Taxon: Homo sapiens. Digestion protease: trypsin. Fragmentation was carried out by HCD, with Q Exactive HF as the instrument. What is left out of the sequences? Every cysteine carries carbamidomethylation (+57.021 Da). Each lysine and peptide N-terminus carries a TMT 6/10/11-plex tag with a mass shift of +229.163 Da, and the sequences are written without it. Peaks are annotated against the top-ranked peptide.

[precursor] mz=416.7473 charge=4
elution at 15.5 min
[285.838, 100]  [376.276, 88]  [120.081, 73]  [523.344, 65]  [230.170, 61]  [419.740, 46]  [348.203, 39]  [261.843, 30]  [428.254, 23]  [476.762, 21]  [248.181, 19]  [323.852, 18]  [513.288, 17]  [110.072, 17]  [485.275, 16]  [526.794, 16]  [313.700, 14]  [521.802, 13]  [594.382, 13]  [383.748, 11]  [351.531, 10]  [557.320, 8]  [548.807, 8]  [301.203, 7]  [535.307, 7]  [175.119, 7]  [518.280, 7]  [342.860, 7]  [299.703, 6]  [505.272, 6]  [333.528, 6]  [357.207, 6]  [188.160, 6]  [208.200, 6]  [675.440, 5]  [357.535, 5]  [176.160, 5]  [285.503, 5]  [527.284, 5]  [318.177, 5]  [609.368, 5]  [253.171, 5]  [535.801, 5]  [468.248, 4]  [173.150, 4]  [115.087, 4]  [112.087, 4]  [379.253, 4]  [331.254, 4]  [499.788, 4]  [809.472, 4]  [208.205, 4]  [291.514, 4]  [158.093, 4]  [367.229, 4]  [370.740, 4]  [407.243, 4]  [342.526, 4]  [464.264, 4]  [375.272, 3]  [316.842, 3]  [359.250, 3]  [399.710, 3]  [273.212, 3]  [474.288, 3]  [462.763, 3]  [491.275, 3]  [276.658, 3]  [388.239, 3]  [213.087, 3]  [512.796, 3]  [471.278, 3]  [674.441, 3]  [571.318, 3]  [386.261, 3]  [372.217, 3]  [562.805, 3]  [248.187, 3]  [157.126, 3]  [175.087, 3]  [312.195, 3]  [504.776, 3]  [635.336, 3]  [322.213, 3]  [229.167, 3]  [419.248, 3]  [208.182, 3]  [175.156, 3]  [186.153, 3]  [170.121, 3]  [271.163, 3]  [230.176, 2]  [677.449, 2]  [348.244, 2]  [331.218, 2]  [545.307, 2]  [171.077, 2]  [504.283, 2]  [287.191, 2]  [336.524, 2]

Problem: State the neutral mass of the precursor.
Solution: In daltons, 1662.960, from (m/z − 1.00728) × 4.

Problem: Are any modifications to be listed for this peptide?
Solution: No, none.

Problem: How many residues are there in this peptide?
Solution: Length: 10 residues.

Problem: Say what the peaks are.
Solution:
- 112.087: imm R-NH3
- 120.081: imm F
- 213.087: int(PD)
- 230.170: cleaved tag
- 285.838: b5+++
- 313.700: b3-NH3++
- 322.213: b3++
- 323.852: b6+++
- 331.218: b1
- 357.535: b7+++
- 359.250: y1-NH3
- 370.740: b4++
- 376.276: y1
- 419.248: b5-H2O++
- 419.740: b5-NH3++
- 428.254: b5++
- 476.762: b6-NH3++
- 485.275: b6++
- 523.344: y2
- 526.794: b7-H2O++
- 527.284: b7-NH3++
- 535.801: b7++
- 562.805: b8-NH3++
- 571.318: b8++
- 594.382: y3
- 809.472: y5

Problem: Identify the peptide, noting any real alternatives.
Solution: TRRPDNTAFK [99%]

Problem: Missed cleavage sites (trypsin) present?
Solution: Missed after R2; count 1.

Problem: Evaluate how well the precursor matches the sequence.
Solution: The theoretical value, m/z 416.7466, yields a relative error of +1.8 ppm.

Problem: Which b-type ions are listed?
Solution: b1, b3, b4, b5, b6, b7 and b8.

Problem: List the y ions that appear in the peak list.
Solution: y1, y2, y3 and y5.